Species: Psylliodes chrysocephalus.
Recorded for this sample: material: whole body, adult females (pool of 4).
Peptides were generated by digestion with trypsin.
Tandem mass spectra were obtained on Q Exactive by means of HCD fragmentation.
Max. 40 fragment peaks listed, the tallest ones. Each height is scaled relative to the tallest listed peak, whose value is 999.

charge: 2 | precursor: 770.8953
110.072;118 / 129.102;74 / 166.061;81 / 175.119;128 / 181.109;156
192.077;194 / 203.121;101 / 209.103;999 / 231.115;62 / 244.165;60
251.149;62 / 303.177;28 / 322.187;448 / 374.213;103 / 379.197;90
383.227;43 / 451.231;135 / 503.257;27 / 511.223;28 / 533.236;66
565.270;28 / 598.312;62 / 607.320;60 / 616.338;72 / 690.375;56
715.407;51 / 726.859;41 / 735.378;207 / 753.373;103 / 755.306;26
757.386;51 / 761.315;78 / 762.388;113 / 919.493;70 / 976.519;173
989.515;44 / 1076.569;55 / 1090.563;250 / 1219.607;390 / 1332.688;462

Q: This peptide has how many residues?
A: It contains 15 residues.

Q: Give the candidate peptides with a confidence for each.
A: AHLENGGFVLEAGAR (very high)

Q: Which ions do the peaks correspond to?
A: 175.12 -> y1 +R; 303.18 -> y3 +GA; 374.21 -> y4 +A; 503.26 -> y5 +E; 616.34 -> y6 +L; 715.41 -> y7 +V; 919.49 -> y9 +GF; 976.52 -> y10 +G; 1090.56 -> y11 +N; 1219.61 -> y12 +E; 1332.69 -> y13 +L; 735.38 -> y14++ +H; 209.10 -> b2 +AH; 322.19 -> b3 +L; 451.23 -> b4 +E; 565.27 -> b5 +N; 726.86 -> y14-NH3++; 181.11 -> a2; 762.39 -> precursor-NH3++; 251.15 -> internal HL; 110.07 -> imm(H)

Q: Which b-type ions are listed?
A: b2, b3, b4 and b5.